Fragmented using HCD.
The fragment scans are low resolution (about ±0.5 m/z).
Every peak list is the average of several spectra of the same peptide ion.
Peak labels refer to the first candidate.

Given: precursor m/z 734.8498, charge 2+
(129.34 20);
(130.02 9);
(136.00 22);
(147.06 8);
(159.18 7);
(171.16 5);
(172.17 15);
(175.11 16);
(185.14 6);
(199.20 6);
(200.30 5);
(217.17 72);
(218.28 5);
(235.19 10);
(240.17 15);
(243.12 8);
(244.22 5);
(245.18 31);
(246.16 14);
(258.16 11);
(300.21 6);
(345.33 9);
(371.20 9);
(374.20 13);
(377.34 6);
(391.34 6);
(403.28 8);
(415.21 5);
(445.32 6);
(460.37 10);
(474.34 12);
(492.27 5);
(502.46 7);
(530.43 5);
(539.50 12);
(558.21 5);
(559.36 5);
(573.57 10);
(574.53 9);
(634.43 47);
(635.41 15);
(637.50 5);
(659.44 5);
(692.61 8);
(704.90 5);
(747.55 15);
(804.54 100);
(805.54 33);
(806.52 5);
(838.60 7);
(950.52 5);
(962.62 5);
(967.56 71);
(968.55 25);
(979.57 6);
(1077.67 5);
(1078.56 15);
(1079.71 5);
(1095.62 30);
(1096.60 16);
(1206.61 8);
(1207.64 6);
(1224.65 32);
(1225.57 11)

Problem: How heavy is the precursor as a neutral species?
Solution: By the relation M = (m/z − 1.00728) × 2, M is 1467.685 Da.

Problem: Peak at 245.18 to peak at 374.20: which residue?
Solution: The residue mass of glutamate (E) is 129.04, which matches the gap of 129.02.

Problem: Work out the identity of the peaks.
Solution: 175.11 y1 +R, 345.33 y3 +VA, 474.34 y4 +E, 634.43 y5 +C[+57.0215], 747.55 y6 +I, 804.54 y7 +G, 967.56 y8 +Y, 1095.62 y9 +Q, 1224.65 y10 +E, 245.18 b2 +ML, 374.20 b3 +E, 950.52 y8-NH3, 1077.67 y9-H2O, 1078.56 y9-NH3, 539.50 y9-H2O 2+, 217.17 a2, 637.50 a5, 136.00 immonium Y, 635.41 y5 iso1, 805.54 y7 iso1, 968.55 y8 iso1, 1079.71 y9-NH3 iso1, 1096.60 y9 iso1, 1225.57 y10 iso1

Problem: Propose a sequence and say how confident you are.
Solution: MLEQYGIC[+57.0215]EVAR, 0.99

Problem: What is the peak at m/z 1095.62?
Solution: The peak at m/z 1095.62 is y9: the last 9 residues (QYGICEVAR), charge 1+.

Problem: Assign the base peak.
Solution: The ion y7 gives the peak at m/z 804.54; it corresponds to the last 7 residues (GICEVAR), charge 1+.